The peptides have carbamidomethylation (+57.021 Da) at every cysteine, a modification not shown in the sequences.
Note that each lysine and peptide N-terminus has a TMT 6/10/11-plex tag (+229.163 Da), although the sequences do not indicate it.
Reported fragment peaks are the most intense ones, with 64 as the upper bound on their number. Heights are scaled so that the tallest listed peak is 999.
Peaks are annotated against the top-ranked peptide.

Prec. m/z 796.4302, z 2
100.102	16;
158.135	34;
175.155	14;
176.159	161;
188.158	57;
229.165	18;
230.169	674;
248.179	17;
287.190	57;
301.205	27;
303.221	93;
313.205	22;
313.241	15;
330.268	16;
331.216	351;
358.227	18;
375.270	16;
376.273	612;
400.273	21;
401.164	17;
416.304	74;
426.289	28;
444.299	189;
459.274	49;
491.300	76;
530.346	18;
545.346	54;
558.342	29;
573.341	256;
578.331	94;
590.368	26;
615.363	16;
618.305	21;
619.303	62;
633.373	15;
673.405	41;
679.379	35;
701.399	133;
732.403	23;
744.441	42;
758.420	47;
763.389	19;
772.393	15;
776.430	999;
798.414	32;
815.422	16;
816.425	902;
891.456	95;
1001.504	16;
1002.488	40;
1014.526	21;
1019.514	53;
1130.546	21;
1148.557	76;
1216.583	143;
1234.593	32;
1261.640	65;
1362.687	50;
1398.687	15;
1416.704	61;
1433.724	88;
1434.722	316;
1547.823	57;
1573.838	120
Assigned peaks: {"376.273": "y1", "491.300": "y2", "578.331": "y3", "679.379": "y4", "776.430": "y5", "891.456": "y6", "1019.514": "y7", "1148.557": "y8", "1261.640": "y9", "331.216": "b1", "444.299": "b2", "573.341": "b3", "701.399": "b4", "816.425": "b5", "1014.526": "b7", "1216.583": "b9", "758.420": "y5-H2O", "1001.504": "y7-H2O", "1002.488": "y7-NH3", "1130.546": "y8-H2O", "426.289": "b2-H2O", "798.414": "b5-H2O", "303.221": "a1", "416.304": "a2", "545.346": "a3", "673.405": "a4", "401.164": "DPTS internal", "230.169": "tag ion"}
Leading candidate: TIEQDPTSDK
ID confidence: 0.99
Other contenders: none
Elemental formula: C62[13C]8H116N14[15N]2O25; Calculated monoisotopic mass: 1590.8507 Da; Precursor error: -3.0 ppm; Intensity explained: 77%; Cleavages seen: 9 of 9; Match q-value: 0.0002; Order taken from the database: none

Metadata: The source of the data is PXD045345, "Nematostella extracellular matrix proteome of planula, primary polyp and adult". Sample: Nematostella vectensis. The sample: material: decellularized mesoglea (extracellular matrix). Digest: trypsin. Spectra from Q Exactive.